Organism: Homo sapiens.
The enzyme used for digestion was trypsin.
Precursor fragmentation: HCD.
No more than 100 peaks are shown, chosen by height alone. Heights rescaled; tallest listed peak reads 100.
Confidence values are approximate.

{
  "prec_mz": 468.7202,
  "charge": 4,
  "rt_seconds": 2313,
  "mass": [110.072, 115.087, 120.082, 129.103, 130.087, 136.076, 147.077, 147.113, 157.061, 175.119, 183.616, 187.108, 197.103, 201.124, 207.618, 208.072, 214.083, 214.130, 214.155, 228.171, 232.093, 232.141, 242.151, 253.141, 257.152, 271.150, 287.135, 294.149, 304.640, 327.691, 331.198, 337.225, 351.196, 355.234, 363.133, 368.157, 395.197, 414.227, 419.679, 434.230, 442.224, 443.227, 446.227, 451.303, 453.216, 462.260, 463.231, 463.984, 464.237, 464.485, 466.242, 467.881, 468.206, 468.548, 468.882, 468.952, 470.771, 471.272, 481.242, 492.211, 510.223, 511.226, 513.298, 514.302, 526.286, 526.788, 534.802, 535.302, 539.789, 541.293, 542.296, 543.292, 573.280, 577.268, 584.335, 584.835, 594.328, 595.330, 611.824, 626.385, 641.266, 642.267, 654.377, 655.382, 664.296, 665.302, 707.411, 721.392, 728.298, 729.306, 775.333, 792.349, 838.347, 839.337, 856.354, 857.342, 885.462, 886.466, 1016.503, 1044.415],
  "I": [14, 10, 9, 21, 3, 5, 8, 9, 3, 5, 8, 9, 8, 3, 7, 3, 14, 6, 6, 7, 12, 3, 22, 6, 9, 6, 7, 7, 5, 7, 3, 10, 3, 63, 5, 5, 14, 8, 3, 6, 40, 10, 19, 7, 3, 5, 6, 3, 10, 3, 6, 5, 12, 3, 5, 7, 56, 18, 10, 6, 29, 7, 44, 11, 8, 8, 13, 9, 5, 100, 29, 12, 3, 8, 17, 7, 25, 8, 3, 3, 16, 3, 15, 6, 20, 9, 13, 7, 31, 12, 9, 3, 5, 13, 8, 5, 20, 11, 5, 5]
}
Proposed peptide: GRPMVISSGMQSMDTM(ox)K
Confidence: 0.99
Modified residues: oxidation on M16
Explained intensity: 52%
Bonds covered: 13 of 16
Precursor neutral mass: 1870.852 Da
Identified fragments:
541.293,b5
513.298,a5
442.224,b4
728.298,y6
542.296,b5 isotope
510.223,y4
129.103,y1-H2O
885.462,b9
664.296,y6-CH4SO
446.227,y4-CH4SO
641.266,y5
654.377,b6
395.197,y3
214.083,int(SSG-H2O)
232.093,int(SSG)
729.306,y6 isotope
514.302,a5 isotope
886.466,b9 isotope
443.227,b4 isotope
665.302,y6-CH4SO isotope
147.113,y1
414.227,a4
197.103,b2-NH3
577.268,y5-CH4SO
856.354,y7
294.149,y2
511.226,y4 isotope
327.691,b6++
655.382,b6 isotope
492.211,y4-H2O
434.230,b9-H2O++
214.130,b2
271.150,b5++
1044.415,y9
363.133,int(SSGM)
838.347,y7-H2O
1016.503,b10
626.385,a6
130.087,y1-NH3
642.267,y5 isotope
419.679,y7-H2O++
331.198,y3-CH4SO